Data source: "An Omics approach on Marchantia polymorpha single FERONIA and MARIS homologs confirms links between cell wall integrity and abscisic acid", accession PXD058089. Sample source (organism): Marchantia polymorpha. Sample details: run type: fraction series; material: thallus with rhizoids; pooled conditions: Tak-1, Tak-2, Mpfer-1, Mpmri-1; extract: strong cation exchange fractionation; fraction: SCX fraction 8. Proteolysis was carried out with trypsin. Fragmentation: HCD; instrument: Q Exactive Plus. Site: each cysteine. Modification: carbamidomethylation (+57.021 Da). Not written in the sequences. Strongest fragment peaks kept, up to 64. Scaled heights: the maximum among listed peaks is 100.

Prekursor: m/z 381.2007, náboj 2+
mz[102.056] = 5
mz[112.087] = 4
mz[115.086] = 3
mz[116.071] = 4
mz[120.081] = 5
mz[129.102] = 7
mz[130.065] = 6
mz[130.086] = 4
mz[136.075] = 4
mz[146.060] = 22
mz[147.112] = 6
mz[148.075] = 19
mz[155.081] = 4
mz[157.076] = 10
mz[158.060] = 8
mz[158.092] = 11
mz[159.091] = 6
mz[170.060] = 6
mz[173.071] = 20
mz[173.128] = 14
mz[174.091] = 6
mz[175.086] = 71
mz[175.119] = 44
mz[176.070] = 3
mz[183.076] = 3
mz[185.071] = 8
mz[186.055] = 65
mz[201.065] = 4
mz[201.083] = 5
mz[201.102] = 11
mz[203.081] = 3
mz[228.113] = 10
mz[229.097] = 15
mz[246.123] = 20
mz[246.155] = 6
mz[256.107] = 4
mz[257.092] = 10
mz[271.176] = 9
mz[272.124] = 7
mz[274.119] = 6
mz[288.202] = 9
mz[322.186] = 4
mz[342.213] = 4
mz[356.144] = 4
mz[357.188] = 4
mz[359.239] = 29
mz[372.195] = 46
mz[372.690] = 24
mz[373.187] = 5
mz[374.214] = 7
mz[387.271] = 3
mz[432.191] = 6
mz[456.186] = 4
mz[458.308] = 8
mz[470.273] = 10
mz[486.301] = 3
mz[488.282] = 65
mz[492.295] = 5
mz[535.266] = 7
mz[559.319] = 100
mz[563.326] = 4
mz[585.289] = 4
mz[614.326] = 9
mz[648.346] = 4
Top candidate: MAAEAIR
Certainty: probable
Other contenders: none close
Elemental formula: C31H56N10O10S
Precursor error: -4.3 ppm
Intensity explained: 49%
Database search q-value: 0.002
Marked peaks:
* 102.056 = imm. E
* 112.087 = imm. R-NH3
* 158.092 = y1-NH3
* 175.119 = y1
* 185.071 = b2-H2O
* 203.081 = b2
* 246.123 = a3
* 256.107 = b3-H2O
* 271.176 = y2-NH3
* 272.124 = int(AAE)
* 274.119 = b3
* 288.202 = y2
* 342.213 = y3-NH3
* 359.239 = y3
* 372.195 = parent-H2O++
* 372.690 = parent-NH3++
* 456.186 = b5-H2O
* 470.273 = y4-H2O
* 488.282 = y4
* 559.319 = y5